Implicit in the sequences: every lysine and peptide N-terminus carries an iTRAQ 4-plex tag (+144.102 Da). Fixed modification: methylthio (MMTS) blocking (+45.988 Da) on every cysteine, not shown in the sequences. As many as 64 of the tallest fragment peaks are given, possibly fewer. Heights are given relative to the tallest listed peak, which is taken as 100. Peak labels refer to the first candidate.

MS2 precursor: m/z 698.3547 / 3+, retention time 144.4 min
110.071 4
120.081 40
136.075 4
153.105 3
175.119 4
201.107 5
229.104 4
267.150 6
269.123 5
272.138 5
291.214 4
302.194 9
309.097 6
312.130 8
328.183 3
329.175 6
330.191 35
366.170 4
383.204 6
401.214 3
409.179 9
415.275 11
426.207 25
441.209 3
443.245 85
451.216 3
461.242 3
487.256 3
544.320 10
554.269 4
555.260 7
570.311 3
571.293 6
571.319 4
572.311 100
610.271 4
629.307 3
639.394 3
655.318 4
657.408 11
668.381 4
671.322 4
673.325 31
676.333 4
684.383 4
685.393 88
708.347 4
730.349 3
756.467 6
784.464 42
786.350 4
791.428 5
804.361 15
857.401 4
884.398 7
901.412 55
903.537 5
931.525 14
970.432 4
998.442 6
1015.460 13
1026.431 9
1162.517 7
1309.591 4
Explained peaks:
120.081  imm F
175.119  y1
269.123  internal-PGN
272.138  y2-NH3
302.194  a2
330.191  b2
415.275  a3
426.207  y4-NH3
443.245  y4
451.216  y8^2
544.320  a4
554.269  y5-H2O
555.260  y5-NH3
572.311  b4
655.318  y6-H2O
668.381  b5-NH3
673.325  y6
685.393  b5
756.467  a6
784.464  b6
786.350  y7-H2O
804.361  y7
884.398  y8-NH3
901.412  y8
903.537  a7
931.525  b7
998.442  y9-NH3
1015.460  y9
1162.517  y10
1309.591  y11
Proposed sequence: GQIELVFFNPMTEPGNR
Match probability: 99%
Modified residues: only the fixed ones | Precursor mass error: -5.3 ppm | Share of listed intensity explained: 80% | Bond coverage: 11 of 16 | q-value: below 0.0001 | Source protein: NAD(P)/FAD-dependent oxidoreductase (DN052_06865, A0A2W1KJS3) | Position in protein: 179-195 | Protein's organism: Acidithiobacillus ferrooxidans | Measured neutral mass: 2092.042 Da

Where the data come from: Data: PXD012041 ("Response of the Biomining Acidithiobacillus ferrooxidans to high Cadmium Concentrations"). The sample was taken from Acidithiobacillus ferrooxidans ATCC 53993. Sample details: strain: ATCC 53993; material: cells; itraq mix: control (114), adapted to 100 mM CdSO4 (115), 60 min shock in 75 mM CdSO4 (116). Enzyme used for proteolysis: trypsin. Run on TripleTOF 5600.